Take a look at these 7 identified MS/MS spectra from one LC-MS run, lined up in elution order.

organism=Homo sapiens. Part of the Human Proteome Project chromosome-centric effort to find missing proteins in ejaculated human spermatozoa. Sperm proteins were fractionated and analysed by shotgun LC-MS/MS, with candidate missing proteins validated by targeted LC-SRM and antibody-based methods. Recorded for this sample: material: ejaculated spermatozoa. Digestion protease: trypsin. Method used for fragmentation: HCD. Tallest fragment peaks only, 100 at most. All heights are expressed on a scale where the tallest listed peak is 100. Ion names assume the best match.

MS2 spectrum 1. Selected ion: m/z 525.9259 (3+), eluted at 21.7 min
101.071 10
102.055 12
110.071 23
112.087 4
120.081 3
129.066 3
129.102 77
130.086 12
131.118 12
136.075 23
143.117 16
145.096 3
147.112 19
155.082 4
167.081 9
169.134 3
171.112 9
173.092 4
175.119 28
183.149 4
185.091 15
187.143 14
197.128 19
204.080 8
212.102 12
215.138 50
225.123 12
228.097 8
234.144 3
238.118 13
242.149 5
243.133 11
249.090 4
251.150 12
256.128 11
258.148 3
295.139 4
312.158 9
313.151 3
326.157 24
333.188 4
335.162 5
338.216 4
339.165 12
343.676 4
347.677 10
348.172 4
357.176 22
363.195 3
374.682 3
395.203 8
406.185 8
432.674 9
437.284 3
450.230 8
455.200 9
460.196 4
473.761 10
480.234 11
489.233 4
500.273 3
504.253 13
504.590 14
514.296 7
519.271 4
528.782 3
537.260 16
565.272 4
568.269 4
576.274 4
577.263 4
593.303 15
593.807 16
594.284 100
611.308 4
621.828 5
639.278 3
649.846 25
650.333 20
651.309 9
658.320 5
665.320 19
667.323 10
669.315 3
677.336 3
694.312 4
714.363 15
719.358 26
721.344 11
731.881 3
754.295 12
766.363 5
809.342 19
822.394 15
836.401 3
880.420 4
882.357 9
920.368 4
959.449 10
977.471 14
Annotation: [(175.119, "y1"), (363.195, "y3"), (450.230, "y4"), (537.260, "y5"), (594.284, "y6"), (665.320, "y7"), (766.363, "y8"), (880.420, "y9"), (977.471, "y10"), (489.233, "y10²⁺"), (667.323, "y14²⁺"), (243.133, "b2"), (576.274, "y6-H2O"), (577.263, "y6-NH3"), (374.682, "y8-H2O²⁺"), (959.449, "y10-H2O"), (480.234, "y10-H2O²⁺"), (658.320, "y14-H2O²⁺"), (225.123, "b2-H2O"), (102.055, "a1"), (215.138, "a2"), (238.118, "PSA-H2O internal"), (256.128, "PSA internal"), (295.139, "TPN-H2O internal"), (313.151, "TPN internal"), (357.176, "PSAT internal"), (568.269, "PSATPN internal"), (112.087, "Imm-R-NH3")]
Possible identities:
- ELPSATPNTAGSSSTR 99%
Calculated mass: 1574.7536 Da | Organism: Homo sapiens

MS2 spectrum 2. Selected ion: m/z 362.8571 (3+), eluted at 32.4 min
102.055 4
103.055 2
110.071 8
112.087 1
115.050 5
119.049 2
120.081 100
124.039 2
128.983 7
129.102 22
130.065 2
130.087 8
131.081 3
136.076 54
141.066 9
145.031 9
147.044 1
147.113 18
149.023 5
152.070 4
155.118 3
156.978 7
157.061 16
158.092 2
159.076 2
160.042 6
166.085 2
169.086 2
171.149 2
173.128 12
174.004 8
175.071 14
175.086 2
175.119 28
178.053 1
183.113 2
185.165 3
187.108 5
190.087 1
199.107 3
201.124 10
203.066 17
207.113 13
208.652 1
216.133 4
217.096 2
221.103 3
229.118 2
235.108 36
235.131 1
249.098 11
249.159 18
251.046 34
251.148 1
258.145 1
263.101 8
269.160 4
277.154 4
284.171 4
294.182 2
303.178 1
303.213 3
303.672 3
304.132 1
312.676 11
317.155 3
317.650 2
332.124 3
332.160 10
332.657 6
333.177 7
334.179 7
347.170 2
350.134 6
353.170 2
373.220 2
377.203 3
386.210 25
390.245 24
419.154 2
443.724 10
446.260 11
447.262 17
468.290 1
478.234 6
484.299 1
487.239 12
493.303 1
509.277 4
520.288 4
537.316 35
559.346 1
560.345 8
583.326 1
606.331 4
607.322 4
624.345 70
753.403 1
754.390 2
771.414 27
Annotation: [(175.119, "y1"), (303.213, "y2"), (390.245, "y3"), (537.316, "y4"), (269.160, "y4²⁺"), (624.345, "y5"), (312.676, "y5²⁺"), (771.414, "y6"), (386.210, "y6²⁺"), (443.724, "y7²⁺"), (487.239, "y8²⁺"), (201.124, "b2"), (158.092, "y1-NH3"), (373.220, "y3-NH3"), (520.288, "y4-NH3"), (606.331, "y5-H2O"), (607.322, "y5-NH3"), (303.672, "y5-H2O²⁺"), (753.403, "y6-H2O"), (754.390, "y6-NH3"), (377.203, "y6-H2O²⁺"), (478.234, "y8-H2O²⁺"), (183.113, "b2-H2O"), (173.128, "a2"), (175.071, "SD-CO internal"), (203.066, "SD internal"), (207.113, "FS-CO internal"), (216.133, "SK internal"), (217.096, "FS-H2O internal"), (235.108, "FS internal"), (263.101, "DF internal"), (332.124, "SDF-H2O internal"), (350.134, "SDF internal"), (112.087, "Imm-R-NH3"), (120.081, "Imm-F")]
Possible identities:
- LSDFSFSKR 99%
Calculated mass: 1085.5506 Da | Organism: Homo sapiens

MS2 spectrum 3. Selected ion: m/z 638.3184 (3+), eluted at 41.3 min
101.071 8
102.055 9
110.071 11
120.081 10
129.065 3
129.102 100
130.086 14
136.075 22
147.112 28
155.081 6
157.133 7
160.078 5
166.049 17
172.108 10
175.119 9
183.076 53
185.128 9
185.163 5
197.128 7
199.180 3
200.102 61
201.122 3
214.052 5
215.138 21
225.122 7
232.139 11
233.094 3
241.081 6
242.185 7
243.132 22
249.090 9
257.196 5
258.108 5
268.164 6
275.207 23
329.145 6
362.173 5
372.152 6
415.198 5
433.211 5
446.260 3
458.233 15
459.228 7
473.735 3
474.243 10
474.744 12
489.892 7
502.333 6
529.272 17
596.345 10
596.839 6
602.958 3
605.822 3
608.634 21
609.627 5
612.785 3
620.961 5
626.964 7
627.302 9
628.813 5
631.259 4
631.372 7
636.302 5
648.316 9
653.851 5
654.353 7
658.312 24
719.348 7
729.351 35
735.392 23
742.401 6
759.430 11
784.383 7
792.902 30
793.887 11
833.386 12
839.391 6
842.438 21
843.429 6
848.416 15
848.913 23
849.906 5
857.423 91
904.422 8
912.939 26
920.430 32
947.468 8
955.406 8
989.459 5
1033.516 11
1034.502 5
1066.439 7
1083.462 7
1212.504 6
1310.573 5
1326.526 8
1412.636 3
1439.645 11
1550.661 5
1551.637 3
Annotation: [(147.112, "y1"), (275.207, "y2"), (502.333, "y4"), (631.372, "y5"), (759.430, "y6"), (596.345, "y9²⁺"), (653.851, "y10²⁺"), (735.392, "y11²⁺"), (792.902, "y12²⁺"), (857.423, "y13²⁺"), (200.102, "b2"), (329.145, "b3"), (129.102, "y1-H2O"), (130.086, "y1-NH3"), (257.196, "y2-H2O"), (742.401, "y6-NH3"), (784.383, "y12-NH3²⁺"), (848.416, "y13-H2O²⁺"), (848.913, "y13-NH3²⁺"), (912.939, "y14-NH3²⁺"), (183.076, "b2-NH3"), (172.108, "a2"), (372.152, "QEN internal"), (101.071, "Imm-Q"), (102.055, "Imm-E"), (136.075, "Imm-Y"), (654.353, "y10²⁺ isotope")]
Possible identities:
- AQEDYDRYIQENLKK 99%
Calculated mass: 1911.9327 Da | Organism: Homo sapiens

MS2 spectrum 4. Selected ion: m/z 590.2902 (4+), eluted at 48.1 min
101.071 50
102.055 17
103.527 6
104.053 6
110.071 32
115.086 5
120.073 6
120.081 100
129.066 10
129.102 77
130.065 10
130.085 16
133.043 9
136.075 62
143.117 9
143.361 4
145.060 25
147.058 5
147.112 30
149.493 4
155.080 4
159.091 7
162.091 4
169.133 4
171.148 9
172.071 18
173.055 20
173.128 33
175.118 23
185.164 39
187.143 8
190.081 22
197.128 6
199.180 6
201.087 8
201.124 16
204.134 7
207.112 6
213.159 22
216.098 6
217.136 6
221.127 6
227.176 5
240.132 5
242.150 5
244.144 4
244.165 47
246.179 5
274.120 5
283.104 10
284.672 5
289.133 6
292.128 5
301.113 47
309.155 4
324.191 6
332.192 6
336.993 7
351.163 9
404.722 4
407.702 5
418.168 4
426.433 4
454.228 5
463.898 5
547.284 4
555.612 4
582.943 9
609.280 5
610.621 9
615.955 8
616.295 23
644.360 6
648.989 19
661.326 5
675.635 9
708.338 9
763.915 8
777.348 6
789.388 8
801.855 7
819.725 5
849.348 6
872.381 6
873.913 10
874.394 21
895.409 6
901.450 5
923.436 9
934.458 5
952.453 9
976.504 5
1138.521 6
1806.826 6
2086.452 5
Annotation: [(147.112, "y1"), (244.165, "y2"), (661.326, "y5"), (789.388, "y6"), (952.453, "y7"), (873.913, "y14²⁺"), (582.943, "y14³⁺"), (923.436, "y15²⁺"), (615.955, "y15³⁺"), (648.989, "y16³⁺"), (173.055, "b2"), (301.113, "b3"), (129.102, "y1-H2O"), (130.085, "y1-NH3"), (242.150, "y4-H2O²⁺"), (934.458, "y7-H2O"), (283.104, "b3-H2O"), (145.060, "a2"), (101.071, "Imm-Q"), (102.055, "Imm-E"), (110.071, "Imm-H"), (133.043, "Imm-C(cam)"), (136.075, "Imm-Y")]
Possible identities:
- N[Deamidated]GQLVVDNHEISVYQC[Carbamidomethyl]KEPK 90%
- NGQ[Deamidated]LVVDNHEISVYQC[Carbamidomethyl]KEPK 10%
Calculated mass: 2357.1322 Da | Organism: Homo sapiens

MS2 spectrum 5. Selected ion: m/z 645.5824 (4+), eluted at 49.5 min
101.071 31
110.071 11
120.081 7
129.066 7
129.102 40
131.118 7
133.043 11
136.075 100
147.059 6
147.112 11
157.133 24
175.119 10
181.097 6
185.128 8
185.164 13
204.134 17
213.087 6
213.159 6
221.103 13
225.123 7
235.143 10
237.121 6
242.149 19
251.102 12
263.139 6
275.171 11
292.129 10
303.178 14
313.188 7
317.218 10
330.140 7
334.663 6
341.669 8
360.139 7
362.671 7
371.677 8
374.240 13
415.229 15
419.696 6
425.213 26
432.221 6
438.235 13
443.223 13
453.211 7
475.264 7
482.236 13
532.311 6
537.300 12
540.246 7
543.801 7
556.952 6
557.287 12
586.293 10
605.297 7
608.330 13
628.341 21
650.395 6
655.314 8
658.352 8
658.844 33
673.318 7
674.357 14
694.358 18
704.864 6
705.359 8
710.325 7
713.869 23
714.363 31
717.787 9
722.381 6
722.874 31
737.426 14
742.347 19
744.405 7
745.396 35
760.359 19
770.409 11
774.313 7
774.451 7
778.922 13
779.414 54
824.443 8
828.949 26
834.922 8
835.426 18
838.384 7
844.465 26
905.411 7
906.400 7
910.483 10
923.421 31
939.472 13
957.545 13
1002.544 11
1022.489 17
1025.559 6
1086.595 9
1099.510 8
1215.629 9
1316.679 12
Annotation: [(175.119, "y1"), (303.178, "y2"), (432.221, "y3"), (674.357, "y5"), (745.396, "y6"), (844.465, "y7"), (957.545, "y8"), (1086.595, "y9"), (543.801, "y9²⁺"), (1215.629, "y10"), (1316.679, "y11"), (658.844, "y11²⁺"), (722.874, "y12²⁺"), (779.414, "y13²⁺"), (828.949, "y14²⁺"), (910.483, "y15²⁺"), (586.293, "b6"), (673.318, "b7"), (760.359, "b8"), (923.421, "b9"), (1022.489, "b10"), (713.869, "y12-H2O²⁺"), (714.363, "y12-NH3²⁺"), (770.409, "y13-H2O²⁺"), (120.081, "b2-H2O²⁺"), (655.314, "b7-H2O"), (742.347, "b8-H2O"), (371.677, "b8-H2O²⁺"), (905.411, "b9-H2O"), (906.400, "b9-NH3"), (453.211, "b9-H2O²⁺"), (185.164, "VL-CO internal"), (213.159, "VL internal"), (235.143, "YV-CO internal"), (242.149, "LQ internal"), (251.102, "SY internal"), (263.139, "YV internal"), (330.140, "QGGS internal"), (360.139, "TEE internal"), (443.223, "ANKQ[Deamidated] internal"), (101.071, "Imm-Q"), (136.075, "Imm-Y")]
Possible identities:
- KQGGSQSSYVLQTEELVANKQ[Deamidated]QR 85%
- KQGGSQSSYVLQTEELVANKQQ[Deamidated]R 5%
Calculated mass: 2578.2987 Da | Organism: Homo sapiens

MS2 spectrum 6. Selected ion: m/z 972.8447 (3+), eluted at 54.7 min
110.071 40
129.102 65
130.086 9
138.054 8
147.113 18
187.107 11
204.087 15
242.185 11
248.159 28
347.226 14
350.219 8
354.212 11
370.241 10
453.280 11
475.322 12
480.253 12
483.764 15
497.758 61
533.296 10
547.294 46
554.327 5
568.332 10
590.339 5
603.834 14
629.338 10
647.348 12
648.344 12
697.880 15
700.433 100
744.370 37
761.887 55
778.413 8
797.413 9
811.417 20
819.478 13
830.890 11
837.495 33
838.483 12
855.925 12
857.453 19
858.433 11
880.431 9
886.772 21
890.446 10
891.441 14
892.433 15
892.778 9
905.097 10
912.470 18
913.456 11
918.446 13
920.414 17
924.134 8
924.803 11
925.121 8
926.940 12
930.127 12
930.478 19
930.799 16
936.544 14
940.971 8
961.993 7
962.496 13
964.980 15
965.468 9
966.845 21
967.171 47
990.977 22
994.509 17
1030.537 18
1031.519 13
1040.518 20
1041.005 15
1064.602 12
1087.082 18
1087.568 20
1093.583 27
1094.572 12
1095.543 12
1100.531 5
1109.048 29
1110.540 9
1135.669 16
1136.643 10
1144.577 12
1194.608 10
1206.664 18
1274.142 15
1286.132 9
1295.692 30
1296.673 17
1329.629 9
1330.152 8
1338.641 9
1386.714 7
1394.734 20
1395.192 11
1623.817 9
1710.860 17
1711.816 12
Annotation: [(147.113, "y1"), (248.159, "y2"), (347.226, "y3"), (475.322, "y4"), (700.433, "y6"), (837.495, "y7"), (936.544, "y8"), (1064.602, "y9"), (1135.669, "y10"), (568.332, "y10²⁺"), (1295.692, "y11"), (648.344, "y11²⁺"), (1394.734, "y12"), (697.880, "y12²⁺"), (1623.817, "y14"), (1710.860, "y15"), (855.925, "y15²⁺"), (912.470, "y16²⁺"), (961.993, "y17²⁺"), (1030.537, "y18²⁺"), (1087.082, "y19²⁺"), (1144.577, "y20²⁺"), (1274.142, "y22²⁺"), (242.185, "b2"), (370.241, "b3"), (629.338, "b5"), (744.370, "b6"), (857.453, "b7"), (994.509, "b8"), (497.758, "b8²⁺"), (1093.583, "b9"), (547.294, "b9²⁺"), (1206.664, "b10"), (603.834, "b10²⁺"), (647.348, "b11²⁺"), (761.887, "b13²⁺"), (811.417, "b14²⁺"), (891.441, "b15²⁺"), (926.940, "b16²⁺"), (990.977, "b17²⁺"), (1040.518, "b18²⁺"), (1109.048, "b19²⁺"), (129.102, "y1-H2O"), (130.086, "y1-NH3"), (819.478, "y7-H2O"), (918.446, "b16-NH3²⁺"), (1031.519, "b18-H2O²⁺"), (1100.531, "b19-NH3²⁺"), (966.845, "precursor-H2O³⁺"), (967.171, "precursor-NH3³⁺"), (350.219, "LHV internal"), (354.212, "PQK internal"), (453.280, "PQKV internal"), (554.327, "PQKVT internal"), (110.071, "Imm-H"), (962.496, "y17²⁺ isotope")]
Possible identities:
- KLQC[Carbamidomethyl]VDLHVISNDVC[Carbamidomethyl]AQVHPQKVTK 99%
Calculated mass: 2915.5110 Da | Organism: Homo sapiens

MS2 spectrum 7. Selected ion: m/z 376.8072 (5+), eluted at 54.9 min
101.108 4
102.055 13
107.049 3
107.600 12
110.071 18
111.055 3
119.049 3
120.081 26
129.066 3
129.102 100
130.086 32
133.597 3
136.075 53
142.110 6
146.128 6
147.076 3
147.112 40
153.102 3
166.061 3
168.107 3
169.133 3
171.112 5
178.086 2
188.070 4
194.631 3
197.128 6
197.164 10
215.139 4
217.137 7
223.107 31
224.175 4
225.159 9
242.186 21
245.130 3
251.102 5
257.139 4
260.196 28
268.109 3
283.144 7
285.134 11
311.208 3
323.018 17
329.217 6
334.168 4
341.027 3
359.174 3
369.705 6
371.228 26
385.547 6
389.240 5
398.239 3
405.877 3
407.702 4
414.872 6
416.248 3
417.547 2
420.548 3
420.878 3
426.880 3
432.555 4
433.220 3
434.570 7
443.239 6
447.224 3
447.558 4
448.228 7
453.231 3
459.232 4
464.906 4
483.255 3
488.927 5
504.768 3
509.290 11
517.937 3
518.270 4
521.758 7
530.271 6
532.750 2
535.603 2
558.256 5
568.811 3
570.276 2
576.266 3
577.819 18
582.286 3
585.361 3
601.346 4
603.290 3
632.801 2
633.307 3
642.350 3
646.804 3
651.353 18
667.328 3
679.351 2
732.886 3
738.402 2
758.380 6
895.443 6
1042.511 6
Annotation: [(147.112, "y1"), (260.196, "y2"), (389.240, "y3"), (585.361, "y5"), (509.290, "y8²⁺"), (577.819, "y9²⁺"), (385.547, "y9³⁺"), (651.353, "y10²⁺"), (434.570, "y10³⁺"), (732.886, "y11²⁺"), (488.927, "y11³⁺"), (517.937, "y12³⁺"), (242.186, "b2"), (329.217, "b3"), (416.248, "b4"), (432.555, "b10³⁺"), (464.906, "b11³⁺"), (129.102, "y1-H2O"), (130.086, "y1-NH3"), (371.228, "y3-H2O"), (568.811, "y9-H2O²⁺"), (642.350, "y10-H2O²⁺"), (224.175, "b2-H2O"), (225.159, "b2-NH3"), (311.208, "b3-H2O"), (398.239, "b4-H2O"), (101.108, "a1"), (169.133, "PV-CO internal"), (197.128, "PV internal"), (223.107, "SY-CO internal"), (251.102, "SY internal"), (257.139, "FH-CO internal"), (285.134, "FH internal"), (433.220, "FRE internal"), (530.271, "FREP internal"), (570.276, "HFRE internal"), (102.055, "Imm-E"), (110.071, "Imm-H"), (120.081, "Imm-F"), (136.075, "Imm-Y"), (518.270, "y12³⁺ isotope")]
Possible identities:
- KLSSYFHFREPVELK 99%
Calculated mass: 1878.9992 Da | Organism: Homo sapiens